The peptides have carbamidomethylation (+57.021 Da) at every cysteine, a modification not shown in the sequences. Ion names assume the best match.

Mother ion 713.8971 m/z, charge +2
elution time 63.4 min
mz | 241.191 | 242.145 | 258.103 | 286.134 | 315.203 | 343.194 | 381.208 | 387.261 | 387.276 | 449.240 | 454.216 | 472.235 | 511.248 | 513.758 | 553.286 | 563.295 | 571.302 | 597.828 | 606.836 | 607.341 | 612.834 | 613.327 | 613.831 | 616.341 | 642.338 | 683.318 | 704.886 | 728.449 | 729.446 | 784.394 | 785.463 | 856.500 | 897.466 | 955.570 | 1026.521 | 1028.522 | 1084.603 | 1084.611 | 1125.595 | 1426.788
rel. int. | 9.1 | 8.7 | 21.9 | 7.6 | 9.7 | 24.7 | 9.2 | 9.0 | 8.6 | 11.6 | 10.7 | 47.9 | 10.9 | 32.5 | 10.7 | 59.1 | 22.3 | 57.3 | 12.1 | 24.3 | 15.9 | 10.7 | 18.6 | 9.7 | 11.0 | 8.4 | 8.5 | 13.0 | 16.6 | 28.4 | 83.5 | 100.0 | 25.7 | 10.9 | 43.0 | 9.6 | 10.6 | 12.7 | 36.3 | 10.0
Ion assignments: a3 315.203 | b3 343.194 | y3 387.261 | b4 472.235 | b5-H2O 553.286 | b5 571.302 | y11-H2O²⁺ 597.828 | y11²⁺ 606.836 | b6 642.338 | precursor-H2O²⁺ 704.886 | y6 728.449 | y7 785.463 | y8 856.500 | y9 955.570 | y10 1084.611 | precursor 1426.788
ID: TIQEVAGPLMLVR (0.99)
PTMs: none
Formula: C63H111N17O18S
Mass error: -15.2 ppm
Matched intensity: 50%
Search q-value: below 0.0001

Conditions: Digested with trypsin.